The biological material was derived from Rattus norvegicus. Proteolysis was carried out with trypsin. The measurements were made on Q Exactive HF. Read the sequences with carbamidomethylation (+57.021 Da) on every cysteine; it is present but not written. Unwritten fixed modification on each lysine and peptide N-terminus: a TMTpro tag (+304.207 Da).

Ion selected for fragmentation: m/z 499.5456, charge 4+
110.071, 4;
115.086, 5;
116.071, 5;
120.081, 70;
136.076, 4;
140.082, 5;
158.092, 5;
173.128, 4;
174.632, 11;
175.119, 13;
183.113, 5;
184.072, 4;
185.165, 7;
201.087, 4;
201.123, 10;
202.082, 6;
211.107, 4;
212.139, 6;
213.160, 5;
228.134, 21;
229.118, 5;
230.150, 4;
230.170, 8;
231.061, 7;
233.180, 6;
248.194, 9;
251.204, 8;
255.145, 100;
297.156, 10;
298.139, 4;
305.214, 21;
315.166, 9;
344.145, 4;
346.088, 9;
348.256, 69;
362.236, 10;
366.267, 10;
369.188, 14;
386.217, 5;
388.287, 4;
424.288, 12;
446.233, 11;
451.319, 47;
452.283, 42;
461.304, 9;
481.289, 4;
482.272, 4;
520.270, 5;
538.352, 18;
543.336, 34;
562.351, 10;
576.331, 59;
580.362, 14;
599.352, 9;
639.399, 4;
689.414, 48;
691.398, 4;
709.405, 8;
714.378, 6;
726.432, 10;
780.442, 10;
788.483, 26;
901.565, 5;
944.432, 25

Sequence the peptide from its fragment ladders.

The precursor sits at m/z 499.5456 with charge 4+, so the neutral mass is 1994.153 Da.

Reading from the C-terminal end, the y series starts at water plus a proton (19.018):
y1 451.319: +432.301 = K(+304.21)
y2 580.362: +129.043 = E
y3 709.405: +129.043 = E
y4 780.442: +71.037 = A
Final y -> MH+: 1214.72 = a gap that this step does not resolve

The b ions, taken from the N-terminus, build up from a proton (1.007):
b1 362.236: +361.229 = G with the terminal +304.21
b2 461.304: +99.068 = V
b3 576.331: +115.027 = D
b4 689.414: +113.083 = L/I
b5 788.483: +99.069 = V
b6 901.565: +113.082 = L/I

Joining the ladders at b 901.565 and y 780.442: 314.16 = a gap that this step does not resolve

Partial sequence: GVDLVL<gap 314.16>AEEK. Leu and Ile weigh the same, so both are written L.

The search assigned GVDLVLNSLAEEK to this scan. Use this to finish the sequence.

Gap 314.16 -> NSL (314.159)
Its calculated mass is 1994.155 Da, and the precursor gives 1994.153.

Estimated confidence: 0.99
Peaks accounted for: 451.319 [y1], 580.362 [y2], 709.405 [y3], 780.442 [y4], 362.236 [b1], 461.304 [b2], 576.331 [b3], 689.414 [b4], 788.483 [b5], 901.565 [b6], 562.351 [y2-H2O], 691.398 [y3-H2O], 482.272 [y6-NH3++], 297.156 [int. LNS-H2O], 315.166 [int. LNS], 305.214 [cleaved tag]